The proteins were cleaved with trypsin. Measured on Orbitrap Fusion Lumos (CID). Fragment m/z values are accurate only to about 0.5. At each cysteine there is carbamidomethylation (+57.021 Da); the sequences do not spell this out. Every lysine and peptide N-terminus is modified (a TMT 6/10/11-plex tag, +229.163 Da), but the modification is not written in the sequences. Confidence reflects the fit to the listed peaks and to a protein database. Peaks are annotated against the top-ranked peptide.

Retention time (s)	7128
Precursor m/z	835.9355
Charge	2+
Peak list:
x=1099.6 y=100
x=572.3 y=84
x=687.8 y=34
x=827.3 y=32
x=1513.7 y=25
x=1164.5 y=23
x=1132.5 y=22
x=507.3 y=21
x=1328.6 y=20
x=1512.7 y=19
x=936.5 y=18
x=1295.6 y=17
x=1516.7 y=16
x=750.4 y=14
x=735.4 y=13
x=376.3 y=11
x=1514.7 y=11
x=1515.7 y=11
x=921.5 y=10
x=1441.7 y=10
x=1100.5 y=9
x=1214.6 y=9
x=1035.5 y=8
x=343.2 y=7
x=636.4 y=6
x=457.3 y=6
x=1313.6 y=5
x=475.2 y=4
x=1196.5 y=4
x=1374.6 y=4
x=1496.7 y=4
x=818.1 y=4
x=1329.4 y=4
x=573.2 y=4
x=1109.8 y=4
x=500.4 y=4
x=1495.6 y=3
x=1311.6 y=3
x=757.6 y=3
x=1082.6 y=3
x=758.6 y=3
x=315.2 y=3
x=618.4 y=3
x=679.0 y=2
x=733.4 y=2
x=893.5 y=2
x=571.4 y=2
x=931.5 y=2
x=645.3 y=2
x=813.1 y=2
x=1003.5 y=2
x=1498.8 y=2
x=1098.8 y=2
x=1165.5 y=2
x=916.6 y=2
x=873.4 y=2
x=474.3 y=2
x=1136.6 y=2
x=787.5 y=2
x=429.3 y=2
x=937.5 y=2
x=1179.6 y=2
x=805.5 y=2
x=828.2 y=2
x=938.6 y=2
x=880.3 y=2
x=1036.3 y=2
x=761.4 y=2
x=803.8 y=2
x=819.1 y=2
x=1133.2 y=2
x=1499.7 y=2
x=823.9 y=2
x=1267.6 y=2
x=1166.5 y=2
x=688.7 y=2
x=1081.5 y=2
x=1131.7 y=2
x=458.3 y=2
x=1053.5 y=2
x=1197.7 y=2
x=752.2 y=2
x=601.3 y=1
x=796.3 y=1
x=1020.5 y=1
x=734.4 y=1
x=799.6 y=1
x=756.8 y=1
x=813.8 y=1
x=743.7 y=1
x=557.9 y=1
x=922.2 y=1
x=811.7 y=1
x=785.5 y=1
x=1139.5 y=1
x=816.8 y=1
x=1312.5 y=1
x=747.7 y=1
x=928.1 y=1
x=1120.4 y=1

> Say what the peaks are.
  376.3 y1+
  507.3 y2+
  636.4 y3+
  750.4 y4+
  936.5 y5+
  1099.6 y6+
  1214.6 y7+
  1328.6 y8+
  343.2 b1+
  457.3 b2+
  572.3 b3+
  735.4 b4+
  921.5 b5+
  1035.5 b6+
  1164.5 b7+
  1295.6 b8+
  618.4 y3-H2O+
  733.4 y4-NH3+
  1082.6 y6-NH3+
  1196.5 y7-H2O+
  1311.6 y8-NH3+
  315.2 a1+
  893.5 a5+
  827.3 precursor-H2O++
  458.3 b2+ iso1
  573.2 b3+ iso1
  734.4 y4-NH3+ iso1
  937.5 y5+ iso1
  1036.3 b6+ iso1
  1100.5 y6+ iso1
  1165.5 b7+ iso1
  1197.7 y7-H2O+ iso1
  1312.5 y8-NH3+ iso1

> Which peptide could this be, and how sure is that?
LNDYWNEMK
Conf.: 0.99

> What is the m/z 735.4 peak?
The peak at m/z 735.4 is assigned to b4+, which represents the first 4 residues (LNDY), charge 1+.

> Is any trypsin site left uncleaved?
No missed cleavages.

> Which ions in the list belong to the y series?
y1, y2, y3, y4, y5, y6, y7 and y8.